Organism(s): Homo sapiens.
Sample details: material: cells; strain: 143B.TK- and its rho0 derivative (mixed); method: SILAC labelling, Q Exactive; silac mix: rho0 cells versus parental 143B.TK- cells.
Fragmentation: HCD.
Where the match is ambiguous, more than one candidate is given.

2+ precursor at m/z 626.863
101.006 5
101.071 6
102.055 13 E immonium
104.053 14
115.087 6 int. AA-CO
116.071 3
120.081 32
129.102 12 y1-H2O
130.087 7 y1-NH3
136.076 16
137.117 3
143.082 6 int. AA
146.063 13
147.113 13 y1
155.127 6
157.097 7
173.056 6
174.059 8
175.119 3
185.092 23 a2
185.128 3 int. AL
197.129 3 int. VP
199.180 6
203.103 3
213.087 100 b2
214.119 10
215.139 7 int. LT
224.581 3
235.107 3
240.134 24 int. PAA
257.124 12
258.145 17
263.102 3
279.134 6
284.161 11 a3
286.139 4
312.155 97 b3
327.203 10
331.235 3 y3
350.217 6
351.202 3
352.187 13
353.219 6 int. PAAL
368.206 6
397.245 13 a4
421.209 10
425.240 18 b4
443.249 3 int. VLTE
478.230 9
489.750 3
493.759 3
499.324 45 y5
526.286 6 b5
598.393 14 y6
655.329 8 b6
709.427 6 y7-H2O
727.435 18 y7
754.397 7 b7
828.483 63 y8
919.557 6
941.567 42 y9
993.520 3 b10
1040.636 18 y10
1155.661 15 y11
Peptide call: PDVLTEVPAALK
Assignment confidence: firm
Chemical formula: C57H97N13O18
Theoretical neutral mass: 1251.7075 Da
Explained intensity: 70%
From protein: General transcription factor IIE subunit 1 (GTF2E1, P29083)
Location: 4-15